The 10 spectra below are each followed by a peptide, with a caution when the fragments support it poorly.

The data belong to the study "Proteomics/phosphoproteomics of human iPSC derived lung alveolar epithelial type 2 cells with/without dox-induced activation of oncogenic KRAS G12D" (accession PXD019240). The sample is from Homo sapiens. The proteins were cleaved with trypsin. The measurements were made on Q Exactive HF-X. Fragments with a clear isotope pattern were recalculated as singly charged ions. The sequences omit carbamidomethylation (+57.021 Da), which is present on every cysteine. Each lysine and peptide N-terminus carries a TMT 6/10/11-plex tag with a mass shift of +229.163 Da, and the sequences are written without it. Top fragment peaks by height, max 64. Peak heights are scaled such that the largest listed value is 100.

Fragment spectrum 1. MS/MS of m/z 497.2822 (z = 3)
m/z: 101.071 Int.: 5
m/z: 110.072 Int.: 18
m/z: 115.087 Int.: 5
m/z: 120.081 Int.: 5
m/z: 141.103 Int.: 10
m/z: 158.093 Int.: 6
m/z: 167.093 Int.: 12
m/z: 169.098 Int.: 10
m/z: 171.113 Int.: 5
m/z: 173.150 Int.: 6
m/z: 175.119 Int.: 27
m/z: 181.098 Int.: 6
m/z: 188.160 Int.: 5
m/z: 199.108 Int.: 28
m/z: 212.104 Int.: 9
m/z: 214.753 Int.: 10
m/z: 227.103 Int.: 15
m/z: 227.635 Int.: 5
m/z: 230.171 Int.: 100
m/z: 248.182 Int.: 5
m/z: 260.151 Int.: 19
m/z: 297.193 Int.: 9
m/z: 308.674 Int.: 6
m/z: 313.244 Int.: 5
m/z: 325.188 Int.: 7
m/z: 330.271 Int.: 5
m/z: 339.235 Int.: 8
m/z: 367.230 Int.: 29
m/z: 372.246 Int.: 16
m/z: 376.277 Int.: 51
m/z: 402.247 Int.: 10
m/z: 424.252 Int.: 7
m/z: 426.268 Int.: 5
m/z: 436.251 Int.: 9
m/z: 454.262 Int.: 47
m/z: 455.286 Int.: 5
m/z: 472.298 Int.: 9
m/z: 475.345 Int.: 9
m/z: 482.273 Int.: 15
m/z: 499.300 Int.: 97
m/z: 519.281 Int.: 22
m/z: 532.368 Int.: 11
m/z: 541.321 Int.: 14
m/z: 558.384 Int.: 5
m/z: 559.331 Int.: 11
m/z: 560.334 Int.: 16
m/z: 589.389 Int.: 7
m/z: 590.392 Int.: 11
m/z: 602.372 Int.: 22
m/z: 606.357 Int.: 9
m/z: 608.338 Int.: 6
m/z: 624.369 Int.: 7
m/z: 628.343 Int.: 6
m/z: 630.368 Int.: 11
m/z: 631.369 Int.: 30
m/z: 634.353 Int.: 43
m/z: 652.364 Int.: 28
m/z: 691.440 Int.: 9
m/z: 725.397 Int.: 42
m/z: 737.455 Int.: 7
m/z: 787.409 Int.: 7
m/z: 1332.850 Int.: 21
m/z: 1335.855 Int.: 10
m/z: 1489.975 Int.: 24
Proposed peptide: HSPTLPEPGGLR
Estimated confidence: 0.99
Mods: only the fixed ones
Precursor error: -0.3 ppm
Explained intensity: 50%
Assigned peaks:
m/z 110.072: immonium H
m/z 158.093: y1-17
m/z 175.119: y1
m/z 212.104: internal PGG
m/z 227.635: b2^2
m/z 230.171: whole tag
m/z 325.188: internal PGGL
m/z 339.235: a1
m/z 367.230: b1
m/z 402.247: y4
m/z 426.268: a2
m/z 436.251: b2-18
m/z 454.262: b2
m/z 482.273: y5-17
m/z 499.300: y5
m/z 624.369: a4
m/z 628.343: y6
m/z 634.353: b4-18
m/z 652.364: b4
m/z 725.397: y7

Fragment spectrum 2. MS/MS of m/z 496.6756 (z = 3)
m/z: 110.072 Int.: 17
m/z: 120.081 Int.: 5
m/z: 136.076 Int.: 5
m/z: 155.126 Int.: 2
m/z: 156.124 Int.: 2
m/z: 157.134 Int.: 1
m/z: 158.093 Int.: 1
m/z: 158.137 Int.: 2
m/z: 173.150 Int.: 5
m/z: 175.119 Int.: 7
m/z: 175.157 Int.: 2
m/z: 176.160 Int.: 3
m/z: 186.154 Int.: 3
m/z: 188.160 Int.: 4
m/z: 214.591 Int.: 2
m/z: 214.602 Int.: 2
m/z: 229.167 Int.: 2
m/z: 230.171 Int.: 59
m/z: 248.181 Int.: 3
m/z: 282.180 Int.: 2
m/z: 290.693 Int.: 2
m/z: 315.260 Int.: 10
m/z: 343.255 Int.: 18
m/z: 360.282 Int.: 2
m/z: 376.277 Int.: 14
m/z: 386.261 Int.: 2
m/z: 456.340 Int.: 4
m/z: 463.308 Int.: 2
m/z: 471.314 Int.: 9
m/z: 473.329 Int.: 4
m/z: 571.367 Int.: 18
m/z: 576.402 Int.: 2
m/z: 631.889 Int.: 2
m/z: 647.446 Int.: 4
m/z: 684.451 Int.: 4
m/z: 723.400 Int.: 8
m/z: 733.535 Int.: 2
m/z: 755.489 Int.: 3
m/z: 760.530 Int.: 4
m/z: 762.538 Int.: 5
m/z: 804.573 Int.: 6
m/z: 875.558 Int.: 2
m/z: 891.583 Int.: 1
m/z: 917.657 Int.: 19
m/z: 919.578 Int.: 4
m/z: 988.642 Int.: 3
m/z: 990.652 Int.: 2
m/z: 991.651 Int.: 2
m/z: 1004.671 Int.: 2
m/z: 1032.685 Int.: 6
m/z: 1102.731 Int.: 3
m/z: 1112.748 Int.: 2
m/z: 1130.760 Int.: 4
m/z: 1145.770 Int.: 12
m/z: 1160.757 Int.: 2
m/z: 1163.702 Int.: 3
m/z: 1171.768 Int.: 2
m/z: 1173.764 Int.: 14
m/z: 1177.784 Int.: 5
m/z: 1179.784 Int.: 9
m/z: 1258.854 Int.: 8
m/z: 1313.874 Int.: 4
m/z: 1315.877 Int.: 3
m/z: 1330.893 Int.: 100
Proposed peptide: IIDLAKK
Estimated confidence: 0.55
Not ruled out: LLDIAKK (confidence 0.40)
Assigned peaks under the best match:
m/z 230.171: whole tag
m/z 315.260: a1
m/z 343.255: b1
m/z 376.277: y1
m/z 456.340: b2
m/z 571.367: b3
m/z 684.451: b4
m/z 733.535: y2
m/z 755.489: b5
m/z 804.573: y3
m/z 917.657: y4
m/z 1032.685: y5
m/z 1112.748: b6
m/z 1145.770: y6

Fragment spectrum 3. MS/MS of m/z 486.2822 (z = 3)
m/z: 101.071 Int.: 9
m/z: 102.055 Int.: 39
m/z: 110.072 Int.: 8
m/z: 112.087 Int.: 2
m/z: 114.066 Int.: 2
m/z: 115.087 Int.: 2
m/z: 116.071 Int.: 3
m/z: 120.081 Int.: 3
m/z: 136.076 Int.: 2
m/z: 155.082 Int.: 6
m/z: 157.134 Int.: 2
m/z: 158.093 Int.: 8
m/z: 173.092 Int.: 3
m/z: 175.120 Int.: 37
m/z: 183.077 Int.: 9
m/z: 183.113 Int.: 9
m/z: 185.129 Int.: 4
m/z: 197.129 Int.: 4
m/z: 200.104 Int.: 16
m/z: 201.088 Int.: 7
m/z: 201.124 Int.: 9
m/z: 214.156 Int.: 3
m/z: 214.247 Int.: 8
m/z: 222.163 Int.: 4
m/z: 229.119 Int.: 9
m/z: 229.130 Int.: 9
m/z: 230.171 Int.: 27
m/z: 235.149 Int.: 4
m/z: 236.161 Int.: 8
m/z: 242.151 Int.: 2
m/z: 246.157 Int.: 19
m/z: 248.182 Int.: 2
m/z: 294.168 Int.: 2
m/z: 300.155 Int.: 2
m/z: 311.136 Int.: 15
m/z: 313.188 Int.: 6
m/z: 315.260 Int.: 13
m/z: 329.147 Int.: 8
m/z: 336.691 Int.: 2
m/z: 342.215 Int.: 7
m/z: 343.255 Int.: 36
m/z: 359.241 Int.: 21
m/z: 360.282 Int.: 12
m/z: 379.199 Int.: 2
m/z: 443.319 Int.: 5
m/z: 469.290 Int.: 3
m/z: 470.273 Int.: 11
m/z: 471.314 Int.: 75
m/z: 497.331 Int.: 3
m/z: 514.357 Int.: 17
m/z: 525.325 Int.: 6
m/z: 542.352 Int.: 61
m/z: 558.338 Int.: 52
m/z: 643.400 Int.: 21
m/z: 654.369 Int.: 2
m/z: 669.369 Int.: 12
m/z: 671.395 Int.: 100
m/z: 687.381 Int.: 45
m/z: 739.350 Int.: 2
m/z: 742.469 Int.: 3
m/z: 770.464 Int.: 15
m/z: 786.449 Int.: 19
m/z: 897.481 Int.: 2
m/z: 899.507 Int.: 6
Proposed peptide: IQAEVEAQLAR
Estimated confidence: 0.99
Mods: only the fixed ones
Precursor error: -0.0 ppm
Explained intensity: 90%
Assigned peaks:
m/z 101.071: immonium Q
m/z 102.055: immonium E
m/z 112.087: immonium R-17
m/z 157.134: internal LA-28
m/z 158.093: y1-17
m/z 173.092: internal AE-28
m/z 175.120: y1
m/z 183.077: internal AE-18
m/z 185.129: internal LA
m/z 200.104: internal QA
m/z 201.088: internal AE
m/z 201.124: internal EV-28
m/z 214.156: internal QL-28
m/z 229.119: internal EV
m/z 229.130: y2-17
m/z 230.171: whole tag
m/z 242.151: internal QL
m/z 246.157: y2
m/z 300.155: internal AEV
m/z 311.136: internal QAE-18
m/z 313.188: internal AQL
m/z 315.260: a1
m/z 329.147: internal QAE
m/z 342.215: y3-17
m/z 343.255: b1
m/z 359.241: y3
m/z 443.319: a2
m/z 469.290: y4-18
m/z 470.273: y4-17
m/z 471.314: b2
m/z 514.357: a3
m/z 525.325: b3-17
m/z 542.352: b3
m/z 558.338: y5
m/z 643.400: a4
m/z 654.369: b4-17
m/z 669.369: y6-18
m/z 671.395: b4
m/z 687.381: y6
m/z 742.469: a5
m/z 770.464: b5
m/z 786.449: y7
m/z 897.481: y8-18
m/z 899.507: b6

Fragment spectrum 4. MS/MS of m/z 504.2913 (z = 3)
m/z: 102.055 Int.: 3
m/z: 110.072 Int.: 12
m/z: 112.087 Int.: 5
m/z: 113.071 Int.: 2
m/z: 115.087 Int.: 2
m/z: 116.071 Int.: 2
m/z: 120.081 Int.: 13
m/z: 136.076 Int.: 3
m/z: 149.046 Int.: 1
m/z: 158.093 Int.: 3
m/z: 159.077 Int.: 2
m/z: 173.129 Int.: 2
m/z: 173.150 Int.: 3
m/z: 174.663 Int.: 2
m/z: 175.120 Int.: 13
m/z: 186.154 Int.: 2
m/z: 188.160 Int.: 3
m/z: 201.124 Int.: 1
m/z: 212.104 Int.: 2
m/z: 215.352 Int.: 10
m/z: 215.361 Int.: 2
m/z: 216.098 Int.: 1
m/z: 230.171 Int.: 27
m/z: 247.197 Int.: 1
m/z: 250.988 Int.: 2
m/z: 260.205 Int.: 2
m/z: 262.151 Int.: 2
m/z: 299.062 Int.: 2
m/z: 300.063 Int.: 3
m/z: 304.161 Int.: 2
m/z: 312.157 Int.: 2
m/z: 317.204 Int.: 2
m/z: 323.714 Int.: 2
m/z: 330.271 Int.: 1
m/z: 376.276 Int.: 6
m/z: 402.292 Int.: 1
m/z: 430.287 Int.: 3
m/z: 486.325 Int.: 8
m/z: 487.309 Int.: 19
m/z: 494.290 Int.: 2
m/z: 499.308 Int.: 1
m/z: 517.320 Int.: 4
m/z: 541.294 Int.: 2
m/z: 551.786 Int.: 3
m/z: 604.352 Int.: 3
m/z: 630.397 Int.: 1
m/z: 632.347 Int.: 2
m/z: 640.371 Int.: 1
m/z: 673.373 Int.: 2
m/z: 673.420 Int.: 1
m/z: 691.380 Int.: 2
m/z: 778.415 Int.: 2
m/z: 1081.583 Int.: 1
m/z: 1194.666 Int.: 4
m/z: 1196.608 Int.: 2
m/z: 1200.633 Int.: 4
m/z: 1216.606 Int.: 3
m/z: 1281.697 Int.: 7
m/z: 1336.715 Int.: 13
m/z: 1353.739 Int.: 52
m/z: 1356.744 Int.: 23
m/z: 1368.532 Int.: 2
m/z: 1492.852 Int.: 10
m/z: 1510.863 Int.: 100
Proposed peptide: SLSSSSSGKGR
Estimated confidence: 0.90
Mods: only the fixed ones
Precursor error: +0.3 ppm
Explained intensity: 42%
Assigned peaks:
m/z 112.087: immonium R-17
m/z 158.093: y1-17
m/z 175.120: y1
m/z 230.171: whole tag
m/z 317.204: b1
m/z 323.714: y4^2
m/z 402.292: a2
m/z 430.287: b2
m/z 499.308: b3-18
m/z 517.320: b3
m/z 541.294: y9^2
m/z 604.352: b4
m/z 640.371: b9^2
m/z 673.373: b5-18
m/z 691.380: b5
m/z 778.415: b6
m/z 1081.583: y9
m/z 1194.666: y10
m/z 1510.863: p

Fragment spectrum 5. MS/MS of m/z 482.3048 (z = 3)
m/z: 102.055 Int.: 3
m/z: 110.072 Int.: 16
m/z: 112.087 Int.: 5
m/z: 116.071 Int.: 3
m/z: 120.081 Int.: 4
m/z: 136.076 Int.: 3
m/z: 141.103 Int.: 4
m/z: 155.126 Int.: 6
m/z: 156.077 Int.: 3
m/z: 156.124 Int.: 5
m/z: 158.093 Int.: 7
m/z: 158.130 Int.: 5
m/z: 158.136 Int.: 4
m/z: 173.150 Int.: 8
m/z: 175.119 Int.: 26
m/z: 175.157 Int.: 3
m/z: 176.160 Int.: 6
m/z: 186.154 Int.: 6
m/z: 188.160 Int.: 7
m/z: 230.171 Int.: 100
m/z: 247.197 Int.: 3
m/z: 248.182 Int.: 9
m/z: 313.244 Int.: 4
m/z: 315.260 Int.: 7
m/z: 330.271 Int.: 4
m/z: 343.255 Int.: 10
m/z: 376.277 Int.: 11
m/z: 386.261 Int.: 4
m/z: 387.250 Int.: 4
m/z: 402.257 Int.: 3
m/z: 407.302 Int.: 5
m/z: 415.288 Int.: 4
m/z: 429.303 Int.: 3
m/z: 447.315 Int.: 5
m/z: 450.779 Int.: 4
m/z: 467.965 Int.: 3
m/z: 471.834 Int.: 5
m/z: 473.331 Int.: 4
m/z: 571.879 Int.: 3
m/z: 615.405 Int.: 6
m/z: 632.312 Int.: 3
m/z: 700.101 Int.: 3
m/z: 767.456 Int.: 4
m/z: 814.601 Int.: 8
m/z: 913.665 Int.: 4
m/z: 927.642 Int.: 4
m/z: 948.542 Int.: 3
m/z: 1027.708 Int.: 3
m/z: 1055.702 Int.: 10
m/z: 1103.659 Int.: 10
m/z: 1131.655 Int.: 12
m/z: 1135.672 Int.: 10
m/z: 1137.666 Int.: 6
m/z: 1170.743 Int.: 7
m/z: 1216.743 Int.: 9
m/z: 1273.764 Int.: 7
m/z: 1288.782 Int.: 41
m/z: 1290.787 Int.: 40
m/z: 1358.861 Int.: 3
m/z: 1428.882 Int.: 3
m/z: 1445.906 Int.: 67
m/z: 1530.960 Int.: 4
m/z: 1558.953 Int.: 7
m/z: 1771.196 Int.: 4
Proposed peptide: ILKQNNTR
Estimated confidence: 0.90
Mods: only the fixed ones
Precursor error: -0.1 ppm
Explained intensity: 30%
Assigned peaks:
m/z 112.087: immonium R-17
m/z 158.093: y1-17
m/z 175.119: y1
m/z 230.171: whole tag
m/z 315.260: a1
m/z 343.255: b1
m/z 407.302: b3^2
m/z 632.312: y5
m/z 1027.708: a5
m/z 1055.702: b5

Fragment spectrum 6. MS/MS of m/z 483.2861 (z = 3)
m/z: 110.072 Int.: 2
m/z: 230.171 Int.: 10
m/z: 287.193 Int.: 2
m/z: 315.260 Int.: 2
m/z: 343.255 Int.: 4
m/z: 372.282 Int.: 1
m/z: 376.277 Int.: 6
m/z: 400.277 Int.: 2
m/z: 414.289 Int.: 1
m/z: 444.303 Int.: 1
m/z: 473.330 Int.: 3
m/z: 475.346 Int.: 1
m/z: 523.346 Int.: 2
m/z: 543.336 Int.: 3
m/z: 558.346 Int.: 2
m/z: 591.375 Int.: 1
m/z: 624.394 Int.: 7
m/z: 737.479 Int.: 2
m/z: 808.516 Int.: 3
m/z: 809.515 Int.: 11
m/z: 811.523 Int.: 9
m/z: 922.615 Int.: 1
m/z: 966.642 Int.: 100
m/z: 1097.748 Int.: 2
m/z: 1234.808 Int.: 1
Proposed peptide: ALEVSEDVK
Estimated confidence: 0.75
Not ruled out: IAELDTEAK (confidence 0.05); none of these (confidence 0.20)
Assigned peaks under the best match:
m/z 230.171: whole tag
m/z 376.277: y1
m/z 414.289: b2
m/z 475.346: y2
m/z 543.336: b3
m/z 624.394: b4-18

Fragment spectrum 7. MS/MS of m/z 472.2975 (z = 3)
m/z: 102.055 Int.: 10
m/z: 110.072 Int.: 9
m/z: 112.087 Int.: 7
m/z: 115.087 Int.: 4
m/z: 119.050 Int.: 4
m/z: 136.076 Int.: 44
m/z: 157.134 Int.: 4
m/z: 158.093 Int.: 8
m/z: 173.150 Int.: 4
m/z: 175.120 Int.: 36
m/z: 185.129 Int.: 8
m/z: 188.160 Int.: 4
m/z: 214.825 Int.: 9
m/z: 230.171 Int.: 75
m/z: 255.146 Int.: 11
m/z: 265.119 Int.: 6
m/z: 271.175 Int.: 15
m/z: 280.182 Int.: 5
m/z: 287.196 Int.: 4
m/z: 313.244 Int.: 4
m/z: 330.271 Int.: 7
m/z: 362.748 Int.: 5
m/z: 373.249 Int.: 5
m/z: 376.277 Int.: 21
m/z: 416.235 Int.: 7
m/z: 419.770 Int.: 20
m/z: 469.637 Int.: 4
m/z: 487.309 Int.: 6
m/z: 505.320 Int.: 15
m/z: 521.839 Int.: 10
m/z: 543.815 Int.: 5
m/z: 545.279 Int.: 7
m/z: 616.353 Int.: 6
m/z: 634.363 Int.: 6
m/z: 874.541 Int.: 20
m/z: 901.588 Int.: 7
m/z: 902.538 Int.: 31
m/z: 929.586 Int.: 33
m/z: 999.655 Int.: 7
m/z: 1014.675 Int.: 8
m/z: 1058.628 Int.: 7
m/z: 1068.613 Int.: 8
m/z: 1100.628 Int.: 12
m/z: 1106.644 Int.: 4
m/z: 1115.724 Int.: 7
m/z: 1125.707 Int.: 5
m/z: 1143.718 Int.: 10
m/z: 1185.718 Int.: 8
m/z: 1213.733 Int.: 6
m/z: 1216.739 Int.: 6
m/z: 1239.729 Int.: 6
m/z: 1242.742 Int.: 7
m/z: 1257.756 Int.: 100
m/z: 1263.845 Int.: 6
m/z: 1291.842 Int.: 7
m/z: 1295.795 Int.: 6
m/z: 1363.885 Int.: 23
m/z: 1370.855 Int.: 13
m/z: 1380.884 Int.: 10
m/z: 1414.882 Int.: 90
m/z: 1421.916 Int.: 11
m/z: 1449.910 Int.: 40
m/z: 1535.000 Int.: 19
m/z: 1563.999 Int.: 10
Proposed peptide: GEGVKLTPR
Estimated confidence: 0.90
Mods: only the fixed ones
Precursor error: -0.2 ppm
Explained intensity: 35%
Assigned peaks:
m/z 102.055: immonium E
m/z 112.087: immonium R-17
m/z 158.093: y1-17
m/z 175.120: y1
m/z 230.171: whole tag
m/z 255.146: y2-17
m/z 287.196: b1
m/z 416.235: b2
m/z 521.839: b6^2
m/z 901.588: a5
m/z 929.586: b5
m/z 999.655: y7
m/z 1115.724: a7
m/z 1125.707: b7-18
m/z 1143.718: b7
m/z 1414.882: p

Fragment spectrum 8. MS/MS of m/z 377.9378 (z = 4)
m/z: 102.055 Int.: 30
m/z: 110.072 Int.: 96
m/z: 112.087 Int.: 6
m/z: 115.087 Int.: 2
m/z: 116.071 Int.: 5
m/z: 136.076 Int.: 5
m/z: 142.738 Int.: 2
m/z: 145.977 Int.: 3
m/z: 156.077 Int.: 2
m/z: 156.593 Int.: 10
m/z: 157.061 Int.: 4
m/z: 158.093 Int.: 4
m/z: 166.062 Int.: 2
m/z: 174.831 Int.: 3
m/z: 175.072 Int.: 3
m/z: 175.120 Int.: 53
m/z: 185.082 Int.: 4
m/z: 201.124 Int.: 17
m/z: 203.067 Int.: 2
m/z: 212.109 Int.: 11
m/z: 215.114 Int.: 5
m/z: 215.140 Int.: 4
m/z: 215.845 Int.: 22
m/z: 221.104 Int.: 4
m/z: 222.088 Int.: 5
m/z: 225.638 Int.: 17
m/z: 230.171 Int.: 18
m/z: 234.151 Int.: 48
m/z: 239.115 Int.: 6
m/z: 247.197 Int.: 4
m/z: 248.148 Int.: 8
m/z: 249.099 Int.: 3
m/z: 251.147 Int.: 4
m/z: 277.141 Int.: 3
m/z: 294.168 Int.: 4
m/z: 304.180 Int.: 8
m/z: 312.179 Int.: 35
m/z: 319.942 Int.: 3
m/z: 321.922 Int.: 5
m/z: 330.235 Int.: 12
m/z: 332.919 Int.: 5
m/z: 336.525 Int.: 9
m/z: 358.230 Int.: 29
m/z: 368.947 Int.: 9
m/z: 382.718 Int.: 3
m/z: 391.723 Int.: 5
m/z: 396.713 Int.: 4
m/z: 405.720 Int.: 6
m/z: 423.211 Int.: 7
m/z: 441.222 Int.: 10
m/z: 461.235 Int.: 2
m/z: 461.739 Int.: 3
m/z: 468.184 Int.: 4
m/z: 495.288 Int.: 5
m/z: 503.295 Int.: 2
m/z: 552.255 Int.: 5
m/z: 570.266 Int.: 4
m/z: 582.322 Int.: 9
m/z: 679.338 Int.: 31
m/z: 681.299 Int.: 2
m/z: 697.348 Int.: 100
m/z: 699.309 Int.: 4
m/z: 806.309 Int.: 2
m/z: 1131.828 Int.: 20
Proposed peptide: QHSDLEEEHR
Estimated confidence: 0.99
Mods: only the fixed ones
Precursor error: +0.2 ppm
Explained intensity: 67%
Assigned peaks:
m/z 102.055: immonium E
m/z 110.072: immonium H
m/z 112.087: immonium R-17
m/z 156.593: y2^2
m/z 158.093: y1-17
m/z 175.072: internal SD-28
m/z 175.120: y1
m/z 203.067: internal SD
m/z 212.109: y3-18^2
m/z 230.171: whole tag
m/z 248.148: b2^2
m/z 294.168: y2-18
m/z 312.179: y2
m/z 330.235: a1
m/z 358.230: b1
m/z 396.713: b5-18^2
m/z 405.720: b5^2
m/z 423.211: y3-18
m/z 441.222: y3
m/z 461.235: b6-18^2
m/z 495.288: b2
m/z 552.255: y4-18
m/z 570.266: y4
m/z 582.322: b3
m/z 679.338: b4-18
m/z 681.299: y5-18
m/z 697.348: b4
m/z 699.309: y5

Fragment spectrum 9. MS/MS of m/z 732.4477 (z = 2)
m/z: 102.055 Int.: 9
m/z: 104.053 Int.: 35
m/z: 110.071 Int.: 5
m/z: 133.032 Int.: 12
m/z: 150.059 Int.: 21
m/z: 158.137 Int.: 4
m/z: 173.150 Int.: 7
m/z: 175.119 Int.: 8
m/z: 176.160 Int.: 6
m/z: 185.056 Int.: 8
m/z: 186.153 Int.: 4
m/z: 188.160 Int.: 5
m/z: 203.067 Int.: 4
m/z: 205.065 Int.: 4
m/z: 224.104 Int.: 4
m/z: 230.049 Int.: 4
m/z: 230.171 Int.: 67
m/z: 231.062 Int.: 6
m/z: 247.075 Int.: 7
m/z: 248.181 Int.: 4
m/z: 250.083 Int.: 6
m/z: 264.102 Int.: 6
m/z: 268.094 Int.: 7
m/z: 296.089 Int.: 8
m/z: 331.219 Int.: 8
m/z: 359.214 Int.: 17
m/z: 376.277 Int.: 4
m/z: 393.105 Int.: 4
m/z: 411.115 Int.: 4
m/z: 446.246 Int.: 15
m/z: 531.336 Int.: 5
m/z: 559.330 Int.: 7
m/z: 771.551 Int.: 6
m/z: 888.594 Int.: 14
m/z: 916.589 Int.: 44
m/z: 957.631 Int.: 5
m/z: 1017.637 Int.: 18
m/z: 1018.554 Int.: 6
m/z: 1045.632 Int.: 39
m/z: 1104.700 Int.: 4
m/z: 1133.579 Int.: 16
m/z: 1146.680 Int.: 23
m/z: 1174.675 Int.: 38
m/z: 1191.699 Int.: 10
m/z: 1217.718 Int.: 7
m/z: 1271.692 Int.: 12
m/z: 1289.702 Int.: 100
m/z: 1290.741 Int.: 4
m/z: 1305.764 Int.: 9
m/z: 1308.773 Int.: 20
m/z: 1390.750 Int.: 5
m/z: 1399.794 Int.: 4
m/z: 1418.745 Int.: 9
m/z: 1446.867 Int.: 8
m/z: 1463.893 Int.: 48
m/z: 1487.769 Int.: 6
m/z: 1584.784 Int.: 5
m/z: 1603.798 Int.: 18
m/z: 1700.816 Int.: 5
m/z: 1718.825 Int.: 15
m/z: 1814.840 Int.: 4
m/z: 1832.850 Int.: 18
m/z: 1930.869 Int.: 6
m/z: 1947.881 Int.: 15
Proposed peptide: KALWFQGR
Estimated confidence: 0.90
Mods: only the fixed ones
Precursor error: -0.4 ppm
Explained intensity: 16%
Assigned peaks:
m/z 175.119: y1
m/z 230.171: whole tag
m/z 771.551: b3
m/z 957.631: b4
m/z 1104.700: b5
m/z 1463.893: p

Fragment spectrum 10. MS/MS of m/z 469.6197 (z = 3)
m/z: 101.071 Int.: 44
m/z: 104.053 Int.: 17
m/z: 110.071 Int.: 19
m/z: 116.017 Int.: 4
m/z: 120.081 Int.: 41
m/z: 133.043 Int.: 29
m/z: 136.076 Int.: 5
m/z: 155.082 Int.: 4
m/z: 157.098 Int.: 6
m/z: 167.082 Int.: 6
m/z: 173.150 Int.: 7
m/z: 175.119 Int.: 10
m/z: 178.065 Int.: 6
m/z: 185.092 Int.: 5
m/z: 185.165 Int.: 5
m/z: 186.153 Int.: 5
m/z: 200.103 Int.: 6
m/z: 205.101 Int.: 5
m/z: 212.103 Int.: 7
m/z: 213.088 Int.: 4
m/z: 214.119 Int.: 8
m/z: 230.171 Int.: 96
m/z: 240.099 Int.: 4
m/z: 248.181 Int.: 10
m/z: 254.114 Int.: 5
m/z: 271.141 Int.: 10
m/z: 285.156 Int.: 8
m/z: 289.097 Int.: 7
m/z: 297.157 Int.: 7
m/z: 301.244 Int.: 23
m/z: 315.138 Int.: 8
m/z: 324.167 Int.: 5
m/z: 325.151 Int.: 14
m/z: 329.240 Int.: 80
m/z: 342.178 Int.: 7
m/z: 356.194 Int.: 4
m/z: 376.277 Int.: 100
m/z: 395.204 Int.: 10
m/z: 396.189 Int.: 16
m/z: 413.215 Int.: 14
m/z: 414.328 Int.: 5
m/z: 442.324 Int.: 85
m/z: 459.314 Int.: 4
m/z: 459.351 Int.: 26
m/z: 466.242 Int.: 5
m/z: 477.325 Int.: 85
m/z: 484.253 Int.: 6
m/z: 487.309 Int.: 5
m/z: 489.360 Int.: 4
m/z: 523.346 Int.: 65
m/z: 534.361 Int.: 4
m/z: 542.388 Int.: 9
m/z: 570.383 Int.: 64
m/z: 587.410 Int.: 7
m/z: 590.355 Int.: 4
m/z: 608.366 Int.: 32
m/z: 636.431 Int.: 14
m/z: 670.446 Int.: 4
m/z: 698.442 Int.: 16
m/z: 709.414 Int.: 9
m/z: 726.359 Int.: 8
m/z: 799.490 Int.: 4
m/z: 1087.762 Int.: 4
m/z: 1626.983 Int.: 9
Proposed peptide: VLQQTMTK
Estimated confidence: 0.99
Mods: only the fixed ones
Precursor error: +0.3 ppm
Explained intensity: 59%
Assigned peaks:
m/z 101.071: immonium Q
m/z 104.053: immonium M
m/z 230.171: whole tag
m/z 301.244: a1
m/z 329.240: b1
m/z 376.277: y1
m/z 414.328: a2
m/z 442.324: b2
m/z 459.314: y2-18
m/z 477.325: y2
m/z 542.388: a3
m/z 570.383: b3
m/z 590.355: y3-18
m/z 608.366: y3
m/z 670.446: a4
m/z 698.442: b4
m/z 709.414: y4
m/z 799.490: b5